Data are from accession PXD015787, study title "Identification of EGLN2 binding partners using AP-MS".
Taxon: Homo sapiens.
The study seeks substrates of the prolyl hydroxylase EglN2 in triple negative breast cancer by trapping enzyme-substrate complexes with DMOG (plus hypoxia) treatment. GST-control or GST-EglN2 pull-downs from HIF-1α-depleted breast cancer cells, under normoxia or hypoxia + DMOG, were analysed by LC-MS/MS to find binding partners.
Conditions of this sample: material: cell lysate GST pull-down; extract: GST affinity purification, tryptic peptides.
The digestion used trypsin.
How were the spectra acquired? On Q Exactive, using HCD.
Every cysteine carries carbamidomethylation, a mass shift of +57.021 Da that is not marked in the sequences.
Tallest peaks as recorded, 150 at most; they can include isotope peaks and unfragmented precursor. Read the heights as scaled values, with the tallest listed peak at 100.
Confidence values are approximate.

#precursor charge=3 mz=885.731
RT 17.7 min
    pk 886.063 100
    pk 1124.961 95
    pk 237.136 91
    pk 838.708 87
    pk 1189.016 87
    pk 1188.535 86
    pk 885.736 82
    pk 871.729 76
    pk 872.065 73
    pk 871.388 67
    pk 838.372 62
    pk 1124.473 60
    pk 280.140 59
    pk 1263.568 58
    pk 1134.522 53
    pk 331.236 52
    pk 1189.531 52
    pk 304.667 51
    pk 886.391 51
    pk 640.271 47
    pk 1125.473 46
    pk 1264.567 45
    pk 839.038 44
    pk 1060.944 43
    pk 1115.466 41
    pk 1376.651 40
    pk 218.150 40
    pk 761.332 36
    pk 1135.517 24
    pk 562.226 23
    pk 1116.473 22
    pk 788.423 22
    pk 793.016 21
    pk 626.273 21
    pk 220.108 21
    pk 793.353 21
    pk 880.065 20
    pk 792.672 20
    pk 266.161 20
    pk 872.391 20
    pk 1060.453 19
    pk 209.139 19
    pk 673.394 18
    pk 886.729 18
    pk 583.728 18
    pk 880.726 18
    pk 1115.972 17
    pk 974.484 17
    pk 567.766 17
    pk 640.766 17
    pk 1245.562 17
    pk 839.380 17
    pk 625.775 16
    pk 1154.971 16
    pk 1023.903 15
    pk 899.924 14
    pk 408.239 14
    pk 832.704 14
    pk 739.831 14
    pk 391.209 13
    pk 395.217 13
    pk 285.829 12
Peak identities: [(218.150, "y2+"), (331.236, "y3+"), (673.394, "y6+"), (788.423, "y7+"), (974.484, "y9+"), (1134.522, "y10+"), (567.766, "y10++"), (1263.568, "y11+"), (1376.651, "y12+"), (899.924, "y16++"), (1124.473, "y19++"), (237.136, "b2+"), (408.239, "b3+"), (583.728, "b9++"), (640.271, "b10++"), (761.332, "b12++"), (1245.562, "y11-H2O+"), (1115.466, "y19-H2O++"), (391.209, "b3-NH3+"), (1060.944, "b17-H2O++"), (209.139, "a2+"), (880.065, "prec-NH3+++"), (1115.972, "y19-H2O++ isotope"), (1116.473, "y19-H2O++ 2nd isotope"), (1135.517, "y10+ isotope"), (1264.567, "y11+ isotope")]
Assignment: VHK[Carbamyl]ECCHGDLLECADDRADLAK 55%; alternatively [Carbamyl]-VHKECCHGDLLECADDRADLAK 30%
The doubt is over which residue is modified.
Protein: Albumin (ALB, P02769) | Neutral mass: 2654.171 Da